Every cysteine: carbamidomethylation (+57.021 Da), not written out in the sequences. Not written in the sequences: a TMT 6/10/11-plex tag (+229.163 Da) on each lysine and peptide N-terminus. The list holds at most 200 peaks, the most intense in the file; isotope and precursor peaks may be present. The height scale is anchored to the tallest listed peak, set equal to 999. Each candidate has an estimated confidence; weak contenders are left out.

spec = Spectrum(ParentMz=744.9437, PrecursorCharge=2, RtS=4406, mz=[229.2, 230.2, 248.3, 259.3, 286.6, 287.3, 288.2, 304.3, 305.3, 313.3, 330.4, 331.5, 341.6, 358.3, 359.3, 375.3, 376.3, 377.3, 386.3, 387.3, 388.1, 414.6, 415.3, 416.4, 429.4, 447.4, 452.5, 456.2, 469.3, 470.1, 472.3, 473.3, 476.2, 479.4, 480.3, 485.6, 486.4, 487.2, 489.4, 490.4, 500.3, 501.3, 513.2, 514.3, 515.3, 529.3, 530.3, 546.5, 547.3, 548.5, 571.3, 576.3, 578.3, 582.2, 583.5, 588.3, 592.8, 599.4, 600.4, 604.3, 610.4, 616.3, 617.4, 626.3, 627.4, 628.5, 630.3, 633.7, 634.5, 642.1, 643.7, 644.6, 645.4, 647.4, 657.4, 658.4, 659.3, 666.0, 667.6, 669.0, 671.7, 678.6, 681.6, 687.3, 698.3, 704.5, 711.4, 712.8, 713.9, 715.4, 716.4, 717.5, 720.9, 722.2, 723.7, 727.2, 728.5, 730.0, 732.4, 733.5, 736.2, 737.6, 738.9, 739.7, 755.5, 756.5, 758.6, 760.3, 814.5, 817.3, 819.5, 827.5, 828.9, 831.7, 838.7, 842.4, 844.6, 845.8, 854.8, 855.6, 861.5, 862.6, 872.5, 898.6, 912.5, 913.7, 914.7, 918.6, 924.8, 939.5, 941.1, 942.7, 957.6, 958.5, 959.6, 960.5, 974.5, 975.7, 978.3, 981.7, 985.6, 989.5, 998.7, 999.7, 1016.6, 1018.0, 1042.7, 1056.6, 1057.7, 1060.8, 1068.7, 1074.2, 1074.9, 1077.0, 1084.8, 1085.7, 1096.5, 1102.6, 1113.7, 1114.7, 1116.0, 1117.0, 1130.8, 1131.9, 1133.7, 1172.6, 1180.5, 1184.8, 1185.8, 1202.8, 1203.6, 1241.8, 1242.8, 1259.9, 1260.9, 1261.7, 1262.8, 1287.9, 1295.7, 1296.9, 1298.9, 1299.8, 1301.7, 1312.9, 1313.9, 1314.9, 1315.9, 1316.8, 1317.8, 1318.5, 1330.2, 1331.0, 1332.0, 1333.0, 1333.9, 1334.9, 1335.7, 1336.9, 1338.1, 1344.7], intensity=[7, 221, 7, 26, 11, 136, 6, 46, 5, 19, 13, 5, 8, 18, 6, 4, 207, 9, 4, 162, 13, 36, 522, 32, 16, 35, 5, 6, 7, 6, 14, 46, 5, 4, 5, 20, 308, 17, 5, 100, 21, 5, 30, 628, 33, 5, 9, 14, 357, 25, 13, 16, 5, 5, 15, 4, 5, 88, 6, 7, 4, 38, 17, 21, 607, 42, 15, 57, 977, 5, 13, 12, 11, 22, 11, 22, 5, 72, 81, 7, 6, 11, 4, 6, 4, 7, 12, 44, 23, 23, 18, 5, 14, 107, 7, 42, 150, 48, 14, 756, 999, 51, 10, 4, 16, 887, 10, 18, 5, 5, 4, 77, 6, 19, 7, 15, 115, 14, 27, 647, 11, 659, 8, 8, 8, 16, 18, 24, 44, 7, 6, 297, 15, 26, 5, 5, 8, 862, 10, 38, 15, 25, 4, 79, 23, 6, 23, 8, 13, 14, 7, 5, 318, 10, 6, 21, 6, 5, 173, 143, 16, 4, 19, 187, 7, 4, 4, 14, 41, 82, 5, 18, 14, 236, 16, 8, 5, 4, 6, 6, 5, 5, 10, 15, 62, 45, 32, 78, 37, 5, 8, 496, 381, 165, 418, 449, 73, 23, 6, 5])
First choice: GQVLEVSGNK
Certainty: secure, 99%
Precursor error: +1.0 ppm; Bond coverage: 9 of 9; From protein: Vacuolar proton pump subunit B (PAPYR_10012, A0ABQ8U8N5); Protein positions: 42-51; Organism: Paratrimastix pyriformis; Measured neutral mass: 1487.873 Da; Residues the ladder does not order: none
Peak assignments: y1 (376.3), y2 (490.4), y3 (547.3), y4 (634.5), y5 (733.5), y6 (862.6), y7 (975.7), y8 (1074.9), y9 (1202.8), b1 (287.3), b2 (415.3), b3 (514.3), b4 (627.4), b5 (756.5), b6 (855.6), b7 (942.7), b8 (999.7), b9 (1113.7), y4-H2O (616.3), y5-H2O (715.4), y6-H2O (844.6), y7-NH3 (958.5), y9-NH3 (1185.8), b8-H2O (981.7), a1 (259.3), a2 (387.3), a3 (486.4), a4 (599.4), a5 (728.5), a9 (1085.7), precursor-H2O 2+ (736.2), y1 isotope (377.3), b2 isotope (416.4), b3 isotope (515.3), y3 isotope (548.5), y4-H2O isotope (617.4), b4 isotope (628.5), y7-NH3 isotope (959.6), b9 isotope (1114.7), y9 isotope (1203.6)

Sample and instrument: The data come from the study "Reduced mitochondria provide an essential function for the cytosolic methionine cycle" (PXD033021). The sample was obtained from Paratrimastix pyriformis. Experimental condition: material: cells; tmt channels: differential centrifugation subcellular fractions (LOPIT). Proteolytic enzyme: trypsin. These are CID spectra acquired on Orbitrap Fusion. Fragments were measured at unit resolution, so match them within 0.5 m/z.